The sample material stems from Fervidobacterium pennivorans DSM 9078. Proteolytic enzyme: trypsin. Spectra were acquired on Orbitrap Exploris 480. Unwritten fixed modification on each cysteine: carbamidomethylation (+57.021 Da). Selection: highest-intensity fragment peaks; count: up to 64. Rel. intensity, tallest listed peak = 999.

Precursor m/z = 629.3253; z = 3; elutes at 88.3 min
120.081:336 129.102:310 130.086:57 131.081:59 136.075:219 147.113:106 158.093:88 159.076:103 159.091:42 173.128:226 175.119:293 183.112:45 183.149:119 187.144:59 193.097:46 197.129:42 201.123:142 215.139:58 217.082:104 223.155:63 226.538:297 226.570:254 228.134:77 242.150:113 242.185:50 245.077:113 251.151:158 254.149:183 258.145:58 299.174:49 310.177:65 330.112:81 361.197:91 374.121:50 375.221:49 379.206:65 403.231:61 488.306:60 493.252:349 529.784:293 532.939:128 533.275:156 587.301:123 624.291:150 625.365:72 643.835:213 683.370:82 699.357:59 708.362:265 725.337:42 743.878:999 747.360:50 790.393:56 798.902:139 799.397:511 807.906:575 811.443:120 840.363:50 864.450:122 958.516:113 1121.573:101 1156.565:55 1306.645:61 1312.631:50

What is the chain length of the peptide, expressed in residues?
Number of residues: 16.

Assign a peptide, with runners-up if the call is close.
ASIQAELDQLREEIDR
Chance of being right: 0.99

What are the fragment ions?
175.12 y1+; 403.23 y3+; 529.78 y8++; 587.30 y9++; 643.84 y10++; 708.36 y11++; 743.88 y12++; 807.91 y13++; 864.45 y14++; 159.08 b2+; 158.09 y1-NH3+; 1156.57 y9-NH3+; 699.36 y11-H2O++; 254.15 b3-H2O+; 131.08 a2+; 173.13 internal SI-CO; 183.11 internal SI-H2O; 201.12 internal SI; 242.15 internal IQ

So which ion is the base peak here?
You are looking at y12++ at m/z 743.878, which corresponds to the last 12 residues (AELDQLREEIDR), charge 2+.

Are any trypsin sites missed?
Number missed: 1, directly after R11.

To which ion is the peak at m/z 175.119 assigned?
Peak at m/z 175.119, assigned y1+: the last residue (R), charge 1+.